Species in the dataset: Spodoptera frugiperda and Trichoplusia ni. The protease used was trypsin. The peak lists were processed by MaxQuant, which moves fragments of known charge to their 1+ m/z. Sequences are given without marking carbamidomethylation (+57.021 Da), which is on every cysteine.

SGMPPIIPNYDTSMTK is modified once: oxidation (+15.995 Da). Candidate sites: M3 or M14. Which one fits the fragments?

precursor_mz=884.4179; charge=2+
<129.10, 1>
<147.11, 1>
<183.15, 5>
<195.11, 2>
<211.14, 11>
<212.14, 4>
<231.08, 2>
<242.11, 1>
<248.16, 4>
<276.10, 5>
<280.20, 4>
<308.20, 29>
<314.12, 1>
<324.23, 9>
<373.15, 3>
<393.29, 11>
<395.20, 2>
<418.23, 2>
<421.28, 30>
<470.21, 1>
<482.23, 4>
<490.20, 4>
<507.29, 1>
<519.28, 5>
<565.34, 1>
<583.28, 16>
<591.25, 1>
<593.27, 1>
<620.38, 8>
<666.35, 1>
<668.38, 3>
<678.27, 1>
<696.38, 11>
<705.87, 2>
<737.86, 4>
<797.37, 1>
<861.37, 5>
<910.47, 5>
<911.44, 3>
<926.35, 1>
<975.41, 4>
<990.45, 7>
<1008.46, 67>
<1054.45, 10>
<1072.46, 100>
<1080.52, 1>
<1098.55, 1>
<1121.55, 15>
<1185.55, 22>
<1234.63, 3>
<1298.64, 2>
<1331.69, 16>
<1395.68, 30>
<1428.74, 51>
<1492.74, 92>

M14 carries the modification: SGMPPIIPNYDTSM(+15.99)TK. The ions y9 at 1072.46, y12 at 1395.68 and y13 at 1492.74 fit M14 and not M3.

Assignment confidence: very high
Fragment matches: 147.11: y1 +K; 248.16: y2 +T; 395.20: y3 +M(+15.99); 482.23: y4 +S; 861.37: y7 +YDT; 975.41: y8 +N; 1072.46: y9 +P; 593.27: y10²⁺ +I; 1298.64: y11 +I; 1395.68: y12 +P; 1492.74: y13 +P; 276.10: b3 +SGM; 373.15: b4 +P; 470.21: b5 +P; 583.28: b6 +I; 696.38: b7 +I; 1185.55: b11; 129.10: y1-H2O; 418.23: y4-CH4SO; 519.28: y5-CH4SO; 797.37: y7-CH4SO; 1008.46: y9-CH4SO; 1054.45: y9-H2O; 1121.55: y10-CH4SO; 1234.63: y11-CH4SO; 1331.69: y12-CH4SO; 1428.74: y13-CH4SO; 737.86: y13-H2O²⁺; 668.38: a7; 183.15: int(PI-CO); 195.11: int(PP); 211.14: int(PI); 308.20: int(PPI); 324.23: int(PII); 421.28: int(PPII); 591.25: int(PNYDT); 678.27: int(PNYDTS)